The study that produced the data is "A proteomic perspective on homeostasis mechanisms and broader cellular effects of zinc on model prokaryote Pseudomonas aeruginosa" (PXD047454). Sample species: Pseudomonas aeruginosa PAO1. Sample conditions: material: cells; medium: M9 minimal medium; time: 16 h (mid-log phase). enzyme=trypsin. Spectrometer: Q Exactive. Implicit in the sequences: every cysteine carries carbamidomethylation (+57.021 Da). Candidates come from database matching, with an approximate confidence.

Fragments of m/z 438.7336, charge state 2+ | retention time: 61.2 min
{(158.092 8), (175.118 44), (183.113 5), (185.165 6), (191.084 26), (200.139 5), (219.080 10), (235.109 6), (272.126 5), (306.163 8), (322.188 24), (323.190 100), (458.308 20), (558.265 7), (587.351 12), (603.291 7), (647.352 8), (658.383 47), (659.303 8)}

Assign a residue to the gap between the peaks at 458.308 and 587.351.
The gap amounts to 129.043; the matching residue is glutamate (E) at residue mass 129.043.

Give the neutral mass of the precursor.
875.453 Da. Working: subtract the proton mass 1.00728 from the m/z, then multiply by 2.

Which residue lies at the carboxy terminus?
Arginine (R)

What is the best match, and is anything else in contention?
MSAEILGR
ID confidence: confident

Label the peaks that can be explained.
658.383: y6; 175.118: y1; 191.084: a2; 458.308: y4; 587.351: y5; 219.080: b2; 158.092: y1-NH3

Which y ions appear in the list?
y1, y4, y5 and y6.

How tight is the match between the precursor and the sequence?
Referenced to the computed m/z of 438.7340, the error is -1.0 ppm.